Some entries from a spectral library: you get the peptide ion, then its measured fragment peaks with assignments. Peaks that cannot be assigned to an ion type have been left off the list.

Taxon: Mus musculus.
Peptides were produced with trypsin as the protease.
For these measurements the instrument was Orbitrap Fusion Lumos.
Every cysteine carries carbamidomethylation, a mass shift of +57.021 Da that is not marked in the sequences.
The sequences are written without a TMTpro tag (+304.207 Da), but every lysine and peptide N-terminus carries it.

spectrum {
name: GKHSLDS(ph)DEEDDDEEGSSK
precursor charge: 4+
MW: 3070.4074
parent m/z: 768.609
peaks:
231.060; 6 [int. DD] | 241.081; 9 [int. EE-18]
245.076; 8 [int. DE] | 259.092; 6 [int. EE]
305.214; 18 [cleaved tag] | 340.214; 5 [b4(3+)]
346.087; 5 [int. DDD] | 397.772; 9 [b2(2+)]
451.319; 75 [y1] | 538.351; 87 [y2]
625.383; 37 [y3] | 634.633; 8 [b11(3+)]
664.396; 12 [y4-18] | 682.404; 89 [y4]
764.884; 7 [b8(2+)] | 793.436; 9 [y5-18]
811.447; 24 [y5] | 829.406; 5 [b9(2+)]
931.595; 39 [b3] | 940.488; 5 [y6]
951.447; 5 [b11(2+)] | 1000.616; 6 [b4-18]
1018.628; 27 [b4] | 1103.716; 11 [a5]
1131.711; 37 [b5] | 1246.738; 58 [b6]
1315.759; 13 [b7-98] | 1430.786; 92 [b8-98]
1528.764; 7 [b8] | 1559.828; 60 [b9-98]
1688.870; 34 [b10-98] | 1803.898; 38 [b11-98]
1918.924; 45 [b12-98] | 2033.950; 100 [b13-98]
2113.917; 7 [b13-18] | 2131.928; 27 [b13]
2162.991; 21 [b14-98]
}
Certainty: 99%

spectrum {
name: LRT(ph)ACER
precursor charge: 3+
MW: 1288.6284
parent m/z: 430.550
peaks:
112.087; 28 [immonium R-17] | 158.092; 19 [y1-17]
175.119; 100 [y1] | 287.135; 8 [y2-17]
304.161; 13 [y2] | 305.214; 47 [cleaved tag]
329.221; 25 [b3-98(2+)] | 364.740; 9 [b4-98(2+)]
378.209; 9 [b3(2+)] | 390.303; 14 [a1]
418.298; 25 [b1] | 447.165; 13 [y3-17]
464.191; 38 [y3] | 535.228; 75 [y4]
557.372; 9 [b2-17] | 574.399; 20 [b2]
618.265; 56 [y5-98]
}
Certainty: 99%

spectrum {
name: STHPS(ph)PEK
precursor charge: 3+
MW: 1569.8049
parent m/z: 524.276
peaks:
110.071; 30 [immonium H] | 265.058; 15 [int. PS(ph)]
305.214; 25 [cleaved tag] | 306.674; 5 [b3-18(2+)]
315.680; 17 [b3(2+)] | 373.722; 9 [y4-98(2+)]
392.246; 21 [b1] | 422.248; 10 [y5-98(2+)]
451.320; 100 [y1] | 465.299; 8 [a2]
475.281; 25 [b2-18] | 493.294; 65 [b2]
562.352; 18 [y2-18] | 580.362; 40 [y2]
602.358; 82 [a3] | 612.342; 14 [b3-18]
630.353; 79 [b3] | 677.415; 91 [y3]
746.436; 10 [y4-98] | 796.427; 39 [b5-98]
843.489; 12 [y5-98]
}
Certainty: 99%

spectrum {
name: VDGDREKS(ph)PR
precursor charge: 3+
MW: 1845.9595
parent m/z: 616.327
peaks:
112.087; 11 [immonium R-17] | 175.119; 39 [y1]
272.172; 100 [y2] | 305.214; 38 [cleaved tag]
404.281; 15 [b1] | 519.310; 40 [b2]
529.823; 28 [y6-98(2+)] | 576.330; 37 [b3]
664.844; 15 [y8(2+)] | 673.357; 12 [b4-18]
691.359; 20 [b4] | 739.417; 42 [b8-98(2+)]
976.516; 15 [b6]
}
Certainty: 99%

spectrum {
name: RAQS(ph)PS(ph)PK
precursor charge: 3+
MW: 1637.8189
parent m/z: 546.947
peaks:
231.161; 6 [b1(2+)] | 266.680; 7 [b2(2+)]
274.689; 4 [y2(2+)] | 305.214; 8 [cleaved tag]
330.709; 12 [b3(2+)] | 413.746; 6 [b5-98(2+)]
451.320; 14 [y1] | 617.393; 5 [y3-98]
632.416; 10 [a3] | 660.411; 3 [b3]
714.446; 13 [y4-98] | 729.432; 100 [b4-98]
993.483; 28 [b6-98]
}
Certainty: 99%